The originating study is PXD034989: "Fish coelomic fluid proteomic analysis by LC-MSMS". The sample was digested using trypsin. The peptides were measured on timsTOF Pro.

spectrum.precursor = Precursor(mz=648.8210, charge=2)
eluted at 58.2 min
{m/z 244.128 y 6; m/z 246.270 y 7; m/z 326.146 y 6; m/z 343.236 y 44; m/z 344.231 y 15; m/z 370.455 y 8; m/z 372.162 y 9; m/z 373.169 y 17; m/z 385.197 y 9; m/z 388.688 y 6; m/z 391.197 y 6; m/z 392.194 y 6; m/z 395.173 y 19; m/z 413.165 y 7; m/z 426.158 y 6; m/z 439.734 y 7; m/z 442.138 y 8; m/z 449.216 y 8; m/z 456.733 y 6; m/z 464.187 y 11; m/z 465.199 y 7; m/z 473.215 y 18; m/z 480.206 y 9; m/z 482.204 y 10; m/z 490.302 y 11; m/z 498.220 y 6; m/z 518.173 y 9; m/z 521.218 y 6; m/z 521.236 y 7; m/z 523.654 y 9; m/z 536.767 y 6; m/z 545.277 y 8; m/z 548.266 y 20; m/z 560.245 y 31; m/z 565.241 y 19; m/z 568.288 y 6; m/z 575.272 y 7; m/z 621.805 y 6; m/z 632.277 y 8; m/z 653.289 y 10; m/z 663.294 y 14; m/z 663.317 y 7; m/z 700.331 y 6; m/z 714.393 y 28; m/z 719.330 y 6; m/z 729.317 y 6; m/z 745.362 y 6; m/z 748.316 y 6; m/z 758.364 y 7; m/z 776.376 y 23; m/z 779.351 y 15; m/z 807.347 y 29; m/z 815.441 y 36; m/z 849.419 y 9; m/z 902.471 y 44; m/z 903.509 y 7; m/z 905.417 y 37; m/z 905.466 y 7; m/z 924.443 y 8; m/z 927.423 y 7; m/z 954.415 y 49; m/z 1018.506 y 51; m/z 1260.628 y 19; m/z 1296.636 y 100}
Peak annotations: y3 +PVK (343.236), y4 +F (490.302), y6 +SH (714.393), y7 +T (815.441), y8 +S (902.471), b3 +[Gln->pyro-Glu]-QPW (395.173), b4 +S (482.204), b7 +TSH (807.347), b8 +F (954.415), b4-18 (464.187), b5-18 (565.241), a7 (779.351), parent (1296.636), int. TSH (326.146), int. TSHF (473.215)
Match: [Gln->pyro-Glu]-QPWSTSHFPVK
Match confidence: 0.99
Modifications: cyclisation to pyroglutamate on the N-terminus
Chemical formula: C62H85N15O16
Calculated monoisotopic mass: 1295.6299 Da
Error: -1.9 ppm
Intensity explained: 46%
Bonds covered: 5 of 10
Likely co-fragmented peptide: FMLELDGTENK/2 at m/z 648.81, with y5 (548.266), y6 (663.294), y7 (776.376), y8 (905.417), y9 (1018.506)